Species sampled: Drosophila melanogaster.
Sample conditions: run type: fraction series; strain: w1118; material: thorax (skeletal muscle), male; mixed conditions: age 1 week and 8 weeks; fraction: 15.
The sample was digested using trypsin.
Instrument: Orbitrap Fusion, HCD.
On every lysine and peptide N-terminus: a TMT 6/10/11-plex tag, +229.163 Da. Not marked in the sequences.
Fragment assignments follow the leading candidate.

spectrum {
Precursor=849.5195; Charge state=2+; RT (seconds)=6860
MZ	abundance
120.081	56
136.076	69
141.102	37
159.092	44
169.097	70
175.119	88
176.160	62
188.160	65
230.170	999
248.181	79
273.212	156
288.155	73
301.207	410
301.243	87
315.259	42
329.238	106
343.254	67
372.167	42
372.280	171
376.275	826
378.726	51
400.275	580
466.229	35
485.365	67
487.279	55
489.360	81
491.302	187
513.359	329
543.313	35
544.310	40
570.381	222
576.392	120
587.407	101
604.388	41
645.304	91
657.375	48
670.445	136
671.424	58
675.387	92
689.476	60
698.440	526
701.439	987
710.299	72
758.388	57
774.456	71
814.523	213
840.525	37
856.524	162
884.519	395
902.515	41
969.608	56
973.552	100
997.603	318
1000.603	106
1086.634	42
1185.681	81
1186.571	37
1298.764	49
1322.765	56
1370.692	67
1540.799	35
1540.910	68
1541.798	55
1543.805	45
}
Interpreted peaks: 376.275 y1 | 491.302 y2 | 604.388 y3 | 701.439 y4 | 814.523 y5 | 1000.603 y6 | 1185.681 y8 | 1298.764 y9 | 301.207 b1 | 400.275 b2 | 513.359 b3 | 570.381 b4 | 698.440 b5 | 884.519 b6 | 997.603 b7 | 1322.765 b10 | 273.212 a1 | 372.280 a2 | 485.365 a3 | 670.445 a5 | 856.524 a6 | 969.608 a7 | 372.167 GQW internal | 159.092 W immonium | 230.170 cleaved tag
Putative peptide: AVLGQWLPIDK, confident, 99%
PTMs: only the fixed ones; Theoretical neutral mass: 1697.0282 Da; Neutral mass: 1697.024 Da